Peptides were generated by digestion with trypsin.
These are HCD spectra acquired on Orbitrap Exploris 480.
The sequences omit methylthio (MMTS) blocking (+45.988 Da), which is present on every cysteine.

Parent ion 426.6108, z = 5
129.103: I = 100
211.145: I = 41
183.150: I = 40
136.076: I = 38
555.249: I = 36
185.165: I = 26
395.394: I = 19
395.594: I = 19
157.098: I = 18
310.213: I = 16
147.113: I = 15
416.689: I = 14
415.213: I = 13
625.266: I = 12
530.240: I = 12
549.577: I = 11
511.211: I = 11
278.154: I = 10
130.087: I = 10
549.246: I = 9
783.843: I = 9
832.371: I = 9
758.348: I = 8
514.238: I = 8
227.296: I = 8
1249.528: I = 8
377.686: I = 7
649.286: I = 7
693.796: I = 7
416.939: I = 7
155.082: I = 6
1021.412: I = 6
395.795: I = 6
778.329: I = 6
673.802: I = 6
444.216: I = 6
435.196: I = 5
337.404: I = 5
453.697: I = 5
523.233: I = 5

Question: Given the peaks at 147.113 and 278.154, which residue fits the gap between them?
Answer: Spacing 131.041 -> methionine (M), residue mass 131.040.

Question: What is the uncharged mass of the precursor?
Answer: By the relation M = (m/z − 1.00728) × 5, M is 2128.018 Da.

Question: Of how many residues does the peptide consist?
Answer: Residues: 19.

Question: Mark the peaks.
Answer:
147.11  y1
278.15  y2
415.21  y3
530.24  y4
758.35  y6
673.80  y11++
783.84  y13++
832.37  y14++
555.25  y14+++
395.39  y17^5
157.10  b2
130.09  y1-NH3
435.20  y7-NH3++
129.10  a2
155.08  internal-PG
183.15  internal-PL-CO
211.15  internal-PL
310.21  internal-VPL
649.29  internal-PGYHGH
136.08  imm Y
395.59  y17^5 iso1
395.80  y17^5 iso2

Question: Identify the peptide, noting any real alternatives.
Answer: GVPLVPGYHGHEQDIDHMK
How sure: near certain, 99%
Also possible: none